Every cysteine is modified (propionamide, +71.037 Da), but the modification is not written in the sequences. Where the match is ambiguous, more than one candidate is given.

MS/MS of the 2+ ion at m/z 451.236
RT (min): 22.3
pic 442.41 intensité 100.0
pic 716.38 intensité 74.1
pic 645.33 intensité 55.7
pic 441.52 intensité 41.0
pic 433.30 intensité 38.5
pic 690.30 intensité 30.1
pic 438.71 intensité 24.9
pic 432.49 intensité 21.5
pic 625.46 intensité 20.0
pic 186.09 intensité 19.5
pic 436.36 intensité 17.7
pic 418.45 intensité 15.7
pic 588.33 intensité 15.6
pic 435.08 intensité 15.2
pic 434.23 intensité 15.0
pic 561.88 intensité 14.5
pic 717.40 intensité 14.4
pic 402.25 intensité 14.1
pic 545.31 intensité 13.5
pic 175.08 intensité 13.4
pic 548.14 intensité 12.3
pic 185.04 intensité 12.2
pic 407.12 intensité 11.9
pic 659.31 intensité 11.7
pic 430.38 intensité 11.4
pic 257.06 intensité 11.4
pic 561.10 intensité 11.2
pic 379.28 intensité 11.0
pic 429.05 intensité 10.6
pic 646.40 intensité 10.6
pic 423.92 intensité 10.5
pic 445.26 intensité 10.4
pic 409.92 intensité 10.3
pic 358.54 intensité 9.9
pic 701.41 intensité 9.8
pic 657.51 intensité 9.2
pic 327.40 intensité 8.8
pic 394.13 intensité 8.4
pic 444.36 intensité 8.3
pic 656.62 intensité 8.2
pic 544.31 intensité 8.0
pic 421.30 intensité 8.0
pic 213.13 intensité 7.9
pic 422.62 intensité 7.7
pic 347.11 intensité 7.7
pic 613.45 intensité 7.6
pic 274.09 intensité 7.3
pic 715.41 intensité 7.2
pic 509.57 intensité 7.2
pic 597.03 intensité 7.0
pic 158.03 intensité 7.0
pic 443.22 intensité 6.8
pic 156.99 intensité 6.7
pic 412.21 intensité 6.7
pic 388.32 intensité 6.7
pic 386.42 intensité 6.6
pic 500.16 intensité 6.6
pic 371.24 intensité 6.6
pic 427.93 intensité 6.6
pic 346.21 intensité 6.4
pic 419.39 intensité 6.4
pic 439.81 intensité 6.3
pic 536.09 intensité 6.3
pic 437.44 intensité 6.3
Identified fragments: {"175.08": "y1", "274.09": "y2", "402.25": "y3", "588.33": "y4", "645.33": "y5", "716.38": "y6", "186.09": "b2", "257.06": "b3", "500.16": "b5", "442.41": "precursor-H2O²⁺", "646.40": "y5 iso1", "717.40": "y6 iso1"}
Peptide: NAAGWQVR
Posterior probability: 0.99
PTMs: none | Molecular formula: C39H60N14O11 | Bonds covered: 6 of 7 | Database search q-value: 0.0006 | Neutral mass: 900.457 Da

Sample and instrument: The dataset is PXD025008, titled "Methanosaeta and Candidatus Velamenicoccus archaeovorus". Experimental condition: run type: fraction series; organism: Methanosaeta and Candidatus Velamenicoccus archaeovorus (enrichment culture); material: cells; medium: methanogenic medium with limonene as carbon source; fraction: gel slice 02. The protein sample was treated with trypsin for digestion. Precursors were fragmented using CID; instrument: LTQ Orbitrap Velos. The fragment scans are low resolution (about ±0.5 m/z).